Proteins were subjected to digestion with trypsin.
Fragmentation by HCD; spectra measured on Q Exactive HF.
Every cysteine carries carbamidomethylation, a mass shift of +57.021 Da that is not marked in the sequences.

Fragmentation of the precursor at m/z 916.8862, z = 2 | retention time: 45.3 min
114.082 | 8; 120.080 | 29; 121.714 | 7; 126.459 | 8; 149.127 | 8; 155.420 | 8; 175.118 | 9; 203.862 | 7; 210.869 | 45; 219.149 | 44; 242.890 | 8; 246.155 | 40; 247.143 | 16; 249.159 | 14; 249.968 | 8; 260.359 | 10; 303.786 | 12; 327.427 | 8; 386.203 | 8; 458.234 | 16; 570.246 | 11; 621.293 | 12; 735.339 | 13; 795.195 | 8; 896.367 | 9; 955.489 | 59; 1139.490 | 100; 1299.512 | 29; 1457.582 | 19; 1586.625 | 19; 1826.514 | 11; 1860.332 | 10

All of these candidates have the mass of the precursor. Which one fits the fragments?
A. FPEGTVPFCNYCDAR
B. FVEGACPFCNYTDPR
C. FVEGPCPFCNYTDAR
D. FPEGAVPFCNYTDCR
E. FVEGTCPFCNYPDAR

Answer: E, FVEGTCPFCNYPDAR. In terms of matched b and y ions, the counts are 2 for A, 4 for B, 5 for C, 1 for D and 11 for E.

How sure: 99%
Identified fragments: {"y9": 1139.490, "a2": 219.149, "y2": 246.155, "y10": 1299.512, "imm(F)": 120.080, "y13": 1586.625, "y12": 1457.582, "y4": 458.234, "b2": 247.143, "y6": 735.339, "y5": 621.293, "y9^2+": 570.246, "y1": 175.118}